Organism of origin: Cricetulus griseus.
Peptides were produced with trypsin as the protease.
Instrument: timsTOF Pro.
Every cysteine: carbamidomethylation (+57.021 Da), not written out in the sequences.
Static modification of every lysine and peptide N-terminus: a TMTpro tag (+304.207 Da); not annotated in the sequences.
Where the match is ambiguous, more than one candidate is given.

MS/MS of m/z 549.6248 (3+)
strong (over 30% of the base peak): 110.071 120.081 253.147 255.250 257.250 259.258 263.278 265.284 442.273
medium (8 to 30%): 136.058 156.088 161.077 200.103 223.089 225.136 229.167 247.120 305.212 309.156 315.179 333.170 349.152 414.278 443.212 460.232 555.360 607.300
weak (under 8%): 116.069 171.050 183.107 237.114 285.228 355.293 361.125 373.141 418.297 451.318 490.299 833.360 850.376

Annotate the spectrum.
Imm-H: 110.071
Imm-F: 120.081
tag ion: 305.212
a1: 414.278
b1: 442.273
y4-17: 443.212
y4: 460.232
b2: 555.360
y5: 607.300
y7-17: 833.360
y7: 850.376

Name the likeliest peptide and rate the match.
{"HLIEQDFPGMR": 0.99}

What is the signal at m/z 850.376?
Identity of m/z 850.376: y7 - the last 7 residues (QDFPGMR), charge 1+.

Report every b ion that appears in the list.
b1 and b2.